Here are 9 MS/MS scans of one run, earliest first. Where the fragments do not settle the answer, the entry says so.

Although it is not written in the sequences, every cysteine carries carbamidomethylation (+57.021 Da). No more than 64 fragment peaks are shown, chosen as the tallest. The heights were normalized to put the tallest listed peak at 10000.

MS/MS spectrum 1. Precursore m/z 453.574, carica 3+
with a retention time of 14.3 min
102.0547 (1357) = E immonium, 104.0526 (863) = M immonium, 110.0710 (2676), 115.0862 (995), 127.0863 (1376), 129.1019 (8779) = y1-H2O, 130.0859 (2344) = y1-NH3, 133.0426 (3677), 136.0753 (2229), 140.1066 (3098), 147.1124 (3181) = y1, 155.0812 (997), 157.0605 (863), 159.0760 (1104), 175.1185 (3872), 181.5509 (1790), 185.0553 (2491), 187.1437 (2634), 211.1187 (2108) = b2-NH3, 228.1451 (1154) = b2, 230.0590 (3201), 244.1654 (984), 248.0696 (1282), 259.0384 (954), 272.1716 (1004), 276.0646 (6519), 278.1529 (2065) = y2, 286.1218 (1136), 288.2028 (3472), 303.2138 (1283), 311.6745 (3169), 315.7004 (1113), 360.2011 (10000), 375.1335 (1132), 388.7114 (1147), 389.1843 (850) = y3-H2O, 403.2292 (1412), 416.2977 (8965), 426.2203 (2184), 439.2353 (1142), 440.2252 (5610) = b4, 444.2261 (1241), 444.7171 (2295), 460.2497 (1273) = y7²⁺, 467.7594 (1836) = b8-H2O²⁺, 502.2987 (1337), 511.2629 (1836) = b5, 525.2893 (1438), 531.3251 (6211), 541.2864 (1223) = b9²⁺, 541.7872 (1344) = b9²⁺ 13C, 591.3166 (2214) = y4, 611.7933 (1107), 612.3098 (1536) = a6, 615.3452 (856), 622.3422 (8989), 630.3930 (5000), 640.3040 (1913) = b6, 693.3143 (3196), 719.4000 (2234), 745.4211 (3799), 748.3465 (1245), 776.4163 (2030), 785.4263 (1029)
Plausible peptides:
#1 ARPDAEKK(+56.03)EMK: 85%

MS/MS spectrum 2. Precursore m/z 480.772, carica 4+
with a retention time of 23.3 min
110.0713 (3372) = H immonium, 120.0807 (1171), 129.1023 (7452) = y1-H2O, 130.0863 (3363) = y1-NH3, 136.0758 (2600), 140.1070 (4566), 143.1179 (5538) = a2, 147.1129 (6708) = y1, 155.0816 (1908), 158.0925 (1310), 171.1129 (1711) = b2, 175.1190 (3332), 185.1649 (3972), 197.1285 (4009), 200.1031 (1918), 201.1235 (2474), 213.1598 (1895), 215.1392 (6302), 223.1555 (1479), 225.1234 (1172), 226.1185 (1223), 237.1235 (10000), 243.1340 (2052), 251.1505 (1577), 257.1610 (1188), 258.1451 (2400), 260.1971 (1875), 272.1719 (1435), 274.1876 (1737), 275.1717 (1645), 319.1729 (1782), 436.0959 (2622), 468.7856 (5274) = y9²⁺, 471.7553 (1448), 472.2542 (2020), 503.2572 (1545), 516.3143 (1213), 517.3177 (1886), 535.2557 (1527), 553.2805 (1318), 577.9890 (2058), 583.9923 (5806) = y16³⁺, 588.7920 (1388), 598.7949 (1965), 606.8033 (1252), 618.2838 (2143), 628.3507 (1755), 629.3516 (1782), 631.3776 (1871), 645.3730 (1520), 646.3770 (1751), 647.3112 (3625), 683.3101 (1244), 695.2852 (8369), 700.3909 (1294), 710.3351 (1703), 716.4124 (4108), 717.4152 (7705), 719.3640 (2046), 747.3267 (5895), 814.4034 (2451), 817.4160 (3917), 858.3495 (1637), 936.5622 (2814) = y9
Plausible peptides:
#1 AVAREESGK(+56.03)PGAHVTVKK: 25%

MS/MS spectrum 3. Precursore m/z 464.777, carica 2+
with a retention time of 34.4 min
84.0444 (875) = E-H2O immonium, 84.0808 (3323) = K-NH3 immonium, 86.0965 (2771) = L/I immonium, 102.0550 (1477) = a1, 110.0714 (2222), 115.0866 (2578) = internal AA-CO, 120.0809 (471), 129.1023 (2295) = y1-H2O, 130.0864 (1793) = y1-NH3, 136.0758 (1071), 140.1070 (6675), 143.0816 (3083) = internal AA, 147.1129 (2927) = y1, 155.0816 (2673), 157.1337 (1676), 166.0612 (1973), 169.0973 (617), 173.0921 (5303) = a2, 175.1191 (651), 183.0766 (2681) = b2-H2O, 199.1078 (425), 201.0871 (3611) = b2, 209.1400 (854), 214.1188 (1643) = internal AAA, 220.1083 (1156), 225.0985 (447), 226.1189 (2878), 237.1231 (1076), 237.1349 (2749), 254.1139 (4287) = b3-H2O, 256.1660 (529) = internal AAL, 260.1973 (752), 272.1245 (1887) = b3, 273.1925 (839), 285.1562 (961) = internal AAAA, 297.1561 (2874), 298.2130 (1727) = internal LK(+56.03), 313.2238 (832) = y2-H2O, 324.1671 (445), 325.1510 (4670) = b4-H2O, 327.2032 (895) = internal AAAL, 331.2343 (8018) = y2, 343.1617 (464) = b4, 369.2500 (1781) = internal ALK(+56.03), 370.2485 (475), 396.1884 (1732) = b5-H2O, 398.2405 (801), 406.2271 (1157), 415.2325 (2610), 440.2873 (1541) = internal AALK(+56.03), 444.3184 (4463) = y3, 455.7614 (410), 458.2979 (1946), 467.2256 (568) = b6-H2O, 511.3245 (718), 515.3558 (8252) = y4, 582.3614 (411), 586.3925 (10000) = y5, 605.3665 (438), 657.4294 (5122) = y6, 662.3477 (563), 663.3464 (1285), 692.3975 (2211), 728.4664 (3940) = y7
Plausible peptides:
#1 EAAAAALK(+56.03)K: 90%

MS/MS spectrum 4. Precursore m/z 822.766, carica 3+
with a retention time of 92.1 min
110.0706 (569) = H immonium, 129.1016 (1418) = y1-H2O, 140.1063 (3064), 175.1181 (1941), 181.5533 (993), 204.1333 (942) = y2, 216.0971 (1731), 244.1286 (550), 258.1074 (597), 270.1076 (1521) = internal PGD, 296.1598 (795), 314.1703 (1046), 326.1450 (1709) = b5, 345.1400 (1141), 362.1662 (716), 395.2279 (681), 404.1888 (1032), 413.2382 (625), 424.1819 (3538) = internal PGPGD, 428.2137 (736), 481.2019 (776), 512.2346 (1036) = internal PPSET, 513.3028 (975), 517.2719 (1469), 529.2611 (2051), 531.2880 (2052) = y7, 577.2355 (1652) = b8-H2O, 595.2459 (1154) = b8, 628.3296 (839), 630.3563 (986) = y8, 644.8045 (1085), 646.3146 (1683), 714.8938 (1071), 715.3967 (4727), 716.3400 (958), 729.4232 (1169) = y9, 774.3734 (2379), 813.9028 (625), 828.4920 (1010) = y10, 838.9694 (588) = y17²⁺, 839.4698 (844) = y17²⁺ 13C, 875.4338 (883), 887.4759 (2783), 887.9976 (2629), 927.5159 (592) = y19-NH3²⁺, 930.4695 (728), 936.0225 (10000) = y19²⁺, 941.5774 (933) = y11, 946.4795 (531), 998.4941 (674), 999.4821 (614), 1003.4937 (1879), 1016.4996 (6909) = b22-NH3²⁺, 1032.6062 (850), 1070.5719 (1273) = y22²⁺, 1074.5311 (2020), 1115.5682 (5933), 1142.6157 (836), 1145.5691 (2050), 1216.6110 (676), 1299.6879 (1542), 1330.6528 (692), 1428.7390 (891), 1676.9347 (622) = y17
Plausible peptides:
#1 GGGPGPGDPPPSETHK(+56.03)LVVVGGGGVGK via the M+1 peak: 40%

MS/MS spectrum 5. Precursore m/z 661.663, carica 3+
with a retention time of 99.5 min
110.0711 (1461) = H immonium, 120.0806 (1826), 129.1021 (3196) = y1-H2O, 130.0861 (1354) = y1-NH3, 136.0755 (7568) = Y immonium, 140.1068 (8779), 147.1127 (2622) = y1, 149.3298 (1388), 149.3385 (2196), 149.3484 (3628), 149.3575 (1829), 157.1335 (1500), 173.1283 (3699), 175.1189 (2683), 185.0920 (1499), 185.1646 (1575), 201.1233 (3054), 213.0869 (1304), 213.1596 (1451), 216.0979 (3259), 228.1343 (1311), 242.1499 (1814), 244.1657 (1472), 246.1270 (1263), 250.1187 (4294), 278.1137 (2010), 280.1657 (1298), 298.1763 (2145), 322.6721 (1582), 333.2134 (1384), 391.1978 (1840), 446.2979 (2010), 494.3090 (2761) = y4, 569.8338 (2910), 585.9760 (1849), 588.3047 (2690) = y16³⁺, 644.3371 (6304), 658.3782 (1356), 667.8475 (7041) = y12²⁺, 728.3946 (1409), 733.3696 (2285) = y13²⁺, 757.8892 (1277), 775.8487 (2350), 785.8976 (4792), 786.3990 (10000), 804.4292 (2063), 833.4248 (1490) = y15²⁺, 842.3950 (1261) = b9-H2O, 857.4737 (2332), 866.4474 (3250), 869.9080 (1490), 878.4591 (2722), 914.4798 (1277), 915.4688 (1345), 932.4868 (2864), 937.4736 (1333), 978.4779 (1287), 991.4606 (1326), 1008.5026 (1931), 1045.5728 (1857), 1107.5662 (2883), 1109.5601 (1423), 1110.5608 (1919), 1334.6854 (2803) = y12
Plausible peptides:
#1 YGPSLMPGGN(+0.98)KEAWPHIK: 60%

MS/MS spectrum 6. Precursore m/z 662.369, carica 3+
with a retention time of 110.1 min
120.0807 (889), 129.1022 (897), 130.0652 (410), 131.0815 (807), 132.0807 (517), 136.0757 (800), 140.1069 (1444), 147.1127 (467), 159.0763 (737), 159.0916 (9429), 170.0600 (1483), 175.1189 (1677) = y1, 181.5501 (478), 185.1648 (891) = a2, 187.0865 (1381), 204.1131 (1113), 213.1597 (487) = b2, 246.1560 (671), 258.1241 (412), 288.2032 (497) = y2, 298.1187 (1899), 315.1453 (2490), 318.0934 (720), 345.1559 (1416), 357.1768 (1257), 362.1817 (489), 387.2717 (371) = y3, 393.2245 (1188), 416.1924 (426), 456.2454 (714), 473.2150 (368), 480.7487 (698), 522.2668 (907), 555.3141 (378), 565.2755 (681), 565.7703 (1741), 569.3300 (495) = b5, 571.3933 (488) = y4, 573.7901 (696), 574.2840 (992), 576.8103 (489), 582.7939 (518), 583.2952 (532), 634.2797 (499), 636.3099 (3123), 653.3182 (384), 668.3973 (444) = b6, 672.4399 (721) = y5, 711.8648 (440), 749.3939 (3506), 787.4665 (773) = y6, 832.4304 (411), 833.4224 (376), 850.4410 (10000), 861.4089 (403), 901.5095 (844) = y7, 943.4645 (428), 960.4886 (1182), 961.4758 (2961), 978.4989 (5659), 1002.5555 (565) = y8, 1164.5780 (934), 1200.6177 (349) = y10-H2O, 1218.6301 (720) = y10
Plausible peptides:
#1 IVDGK(+56.03)VVSETNDTK(+56.03)VLR: 40%

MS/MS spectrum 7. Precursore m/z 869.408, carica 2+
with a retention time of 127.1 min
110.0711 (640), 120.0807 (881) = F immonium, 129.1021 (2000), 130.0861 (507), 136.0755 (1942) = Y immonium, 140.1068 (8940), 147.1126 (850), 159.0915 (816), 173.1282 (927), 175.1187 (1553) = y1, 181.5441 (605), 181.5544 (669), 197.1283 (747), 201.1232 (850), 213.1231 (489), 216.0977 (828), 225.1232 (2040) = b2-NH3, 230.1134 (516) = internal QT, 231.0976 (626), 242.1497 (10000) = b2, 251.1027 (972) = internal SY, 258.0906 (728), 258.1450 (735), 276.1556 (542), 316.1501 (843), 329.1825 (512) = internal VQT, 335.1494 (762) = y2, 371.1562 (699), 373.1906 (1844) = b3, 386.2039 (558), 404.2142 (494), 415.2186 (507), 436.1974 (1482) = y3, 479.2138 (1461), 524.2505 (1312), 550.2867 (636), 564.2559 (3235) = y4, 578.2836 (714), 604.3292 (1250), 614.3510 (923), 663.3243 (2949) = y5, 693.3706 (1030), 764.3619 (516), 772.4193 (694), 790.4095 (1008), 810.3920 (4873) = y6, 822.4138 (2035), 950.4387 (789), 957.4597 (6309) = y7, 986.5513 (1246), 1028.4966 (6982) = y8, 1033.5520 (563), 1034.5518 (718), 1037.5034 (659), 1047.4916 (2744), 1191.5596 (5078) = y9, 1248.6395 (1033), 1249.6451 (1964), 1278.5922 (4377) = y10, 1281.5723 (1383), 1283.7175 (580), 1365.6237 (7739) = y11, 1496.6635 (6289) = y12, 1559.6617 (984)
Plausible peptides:
#1 GK(+56.03)MSSYAFFVQTCR: 90%

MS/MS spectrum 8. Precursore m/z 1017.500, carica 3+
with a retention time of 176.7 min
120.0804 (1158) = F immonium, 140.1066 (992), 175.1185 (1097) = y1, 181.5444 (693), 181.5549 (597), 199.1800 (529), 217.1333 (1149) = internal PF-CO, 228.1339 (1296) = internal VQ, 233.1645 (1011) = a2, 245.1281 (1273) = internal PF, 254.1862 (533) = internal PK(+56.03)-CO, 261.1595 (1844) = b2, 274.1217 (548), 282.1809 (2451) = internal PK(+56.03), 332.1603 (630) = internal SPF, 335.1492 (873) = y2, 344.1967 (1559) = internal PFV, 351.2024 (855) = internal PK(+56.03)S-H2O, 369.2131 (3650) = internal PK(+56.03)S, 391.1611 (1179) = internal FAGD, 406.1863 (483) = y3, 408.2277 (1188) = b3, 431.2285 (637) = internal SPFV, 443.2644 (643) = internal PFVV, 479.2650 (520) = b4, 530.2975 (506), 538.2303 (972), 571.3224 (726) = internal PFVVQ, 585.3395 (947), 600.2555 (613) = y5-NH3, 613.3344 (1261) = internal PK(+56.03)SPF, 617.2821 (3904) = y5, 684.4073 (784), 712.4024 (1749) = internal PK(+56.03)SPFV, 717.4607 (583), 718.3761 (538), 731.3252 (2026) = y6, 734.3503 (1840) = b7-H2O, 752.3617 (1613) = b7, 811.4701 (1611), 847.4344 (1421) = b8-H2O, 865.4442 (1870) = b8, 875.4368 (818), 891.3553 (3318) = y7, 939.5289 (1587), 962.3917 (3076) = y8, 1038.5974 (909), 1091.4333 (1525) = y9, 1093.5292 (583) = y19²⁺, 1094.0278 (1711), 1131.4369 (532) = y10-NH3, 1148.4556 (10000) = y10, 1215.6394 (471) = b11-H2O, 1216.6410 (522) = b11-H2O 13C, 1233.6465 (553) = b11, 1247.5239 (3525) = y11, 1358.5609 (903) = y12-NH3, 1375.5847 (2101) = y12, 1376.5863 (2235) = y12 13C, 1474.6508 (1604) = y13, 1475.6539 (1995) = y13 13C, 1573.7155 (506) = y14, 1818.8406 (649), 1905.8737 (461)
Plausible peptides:
#1 IFFAGDTIPK(+56.03)SPFVVQVGEACNPNACR: 90%

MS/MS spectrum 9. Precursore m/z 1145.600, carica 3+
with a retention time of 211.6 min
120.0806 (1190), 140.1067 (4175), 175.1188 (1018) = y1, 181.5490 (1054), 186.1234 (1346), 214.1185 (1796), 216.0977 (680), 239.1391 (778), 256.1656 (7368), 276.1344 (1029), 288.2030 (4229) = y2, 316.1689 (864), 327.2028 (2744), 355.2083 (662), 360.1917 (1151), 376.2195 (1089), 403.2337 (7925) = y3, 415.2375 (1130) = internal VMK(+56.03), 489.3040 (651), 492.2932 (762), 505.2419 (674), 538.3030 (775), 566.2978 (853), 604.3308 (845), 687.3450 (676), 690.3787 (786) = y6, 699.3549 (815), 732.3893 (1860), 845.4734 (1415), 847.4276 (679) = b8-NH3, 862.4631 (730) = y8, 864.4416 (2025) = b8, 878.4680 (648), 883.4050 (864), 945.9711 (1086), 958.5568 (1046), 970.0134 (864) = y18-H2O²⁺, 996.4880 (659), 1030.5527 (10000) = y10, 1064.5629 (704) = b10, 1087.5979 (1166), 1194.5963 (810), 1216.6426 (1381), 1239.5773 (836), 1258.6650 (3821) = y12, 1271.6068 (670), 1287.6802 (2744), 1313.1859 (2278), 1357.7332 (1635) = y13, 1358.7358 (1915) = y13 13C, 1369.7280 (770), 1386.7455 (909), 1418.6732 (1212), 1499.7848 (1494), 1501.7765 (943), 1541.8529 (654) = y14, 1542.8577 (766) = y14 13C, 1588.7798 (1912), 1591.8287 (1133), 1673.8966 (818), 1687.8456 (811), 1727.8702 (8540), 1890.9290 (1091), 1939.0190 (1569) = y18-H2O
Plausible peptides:
#1 VVSQYSSLLSPMSVNAVMK(+56.03)VIDPATATSVDLR: 40%

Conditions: The study's record names Escherichia coli and Homo sapiens. Sample conditions: strain: A549; material: cells; treatment: no fixation; dose: 1 mM labeling reagent; time: 30 min labeling; medium: Ham's F-12K with 10% FBS. The peptides come from proteins digested with trypsin. How were the spectra acquired? On Orbitrap Eclipse, using HCD.